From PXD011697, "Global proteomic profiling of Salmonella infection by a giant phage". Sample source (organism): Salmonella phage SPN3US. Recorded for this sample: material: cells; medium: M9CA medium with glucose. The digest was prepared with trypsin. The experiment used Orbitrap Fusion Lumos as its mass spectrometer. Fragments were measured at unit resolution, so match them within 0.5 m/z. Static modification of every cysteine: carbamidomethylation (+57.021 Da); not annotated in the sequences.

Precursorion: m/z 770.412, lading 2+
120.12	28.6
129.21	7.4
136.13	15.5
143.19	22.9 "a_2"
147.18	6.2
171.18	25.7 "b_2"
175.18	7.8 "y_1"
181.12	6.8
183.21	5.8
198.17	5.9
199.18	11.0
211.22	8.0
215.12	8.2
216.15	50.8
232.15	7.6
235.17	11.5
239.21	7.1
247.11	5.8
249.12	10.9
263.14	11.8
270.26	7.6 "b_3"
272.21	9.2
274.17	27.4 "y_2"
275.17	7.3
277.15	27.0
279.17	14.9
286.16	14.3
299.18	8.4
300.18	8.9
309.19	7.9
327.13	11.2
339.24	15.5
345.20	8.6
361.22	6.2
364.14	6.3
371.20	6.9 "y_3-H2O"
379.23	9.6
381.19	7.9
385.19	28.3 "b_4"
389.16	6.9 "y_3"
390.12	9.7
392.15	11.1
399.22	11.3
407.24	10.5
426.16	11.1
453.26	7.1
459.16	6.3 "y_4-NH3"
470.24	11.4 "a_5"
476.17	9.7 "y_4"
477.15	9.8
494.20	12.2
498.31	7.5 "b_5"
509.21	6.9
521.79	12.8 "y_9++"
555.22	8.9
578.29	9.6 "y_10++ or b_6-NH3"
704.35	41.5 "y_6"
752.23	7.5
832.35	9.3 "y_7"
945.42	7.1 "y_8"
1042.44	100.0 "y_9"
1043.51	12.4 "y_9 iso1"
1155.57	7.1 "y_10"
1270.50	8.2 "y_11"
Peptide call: GIVDLPLQPMSDVR [0.99]
PTMs: none
Formula: C67H114N18O21S
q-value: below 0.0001
Residues whose order the peaks leave open: G1-I2, P9-M10